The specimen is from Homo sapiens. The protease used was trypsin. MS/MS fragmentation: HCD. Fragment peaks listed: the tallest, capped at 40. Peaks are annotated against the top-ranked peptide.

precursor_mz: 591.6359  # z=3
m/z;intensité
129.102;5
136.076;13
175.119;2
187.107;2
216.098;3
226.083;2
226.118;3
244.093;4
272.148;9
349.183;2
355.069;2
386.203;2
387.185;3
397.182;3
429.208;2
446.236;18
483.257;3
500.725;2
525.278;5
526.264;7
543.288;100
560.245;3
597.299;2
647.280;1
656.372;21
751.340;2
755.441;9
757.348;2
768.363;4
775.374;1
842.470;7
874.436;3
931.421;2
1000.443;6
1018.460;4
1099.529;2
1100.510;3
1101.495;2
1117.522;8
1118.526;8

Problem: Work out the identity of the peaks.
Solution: {"y1": 175.119, "y3": 349.183, "y4": 446.236, "y5": 543.288, "y5++": 272.148, "y6": 656.372, "y7": 755.441, "y8": 842.470, "b2": 244.093, "b5": 597.299, "b7": 768.363, "b8": 931.421, "b9": 1018.460, "b10": 1117.522, "y4-NH3": 429.208, "y5-H2O": 525.278, "y5-NH3": 526.264, "b2-H2O": 226.083, "b4-H2O++": 226.118, "b7-NH3": 751.340, "b9-H2O": 1000.443, "b9-H2O++": 500.725, "a2": 216.098, "internal SV": 187.107, "internal PQGN": 397.182, "internal EKPQ": 483.257, "internal PQGNY": 560.245, "internal PQGNYS": 647.280, "Y immonium": 136.076, "b10 13C": 1118.526}

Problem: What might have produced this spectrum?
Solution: NEKPQGNYSVIPPSSR
How sure: 99%

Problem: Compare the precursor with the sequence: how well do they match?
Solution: +0.3 ppm, based on a calculated m/z of 591.6357.

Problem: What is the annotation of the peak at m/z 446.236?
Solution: m/z 446.236 is due to y4, that is, the last 4 residues (PSSR), charge 1+.

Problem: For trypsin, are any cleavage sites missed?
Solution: No, none.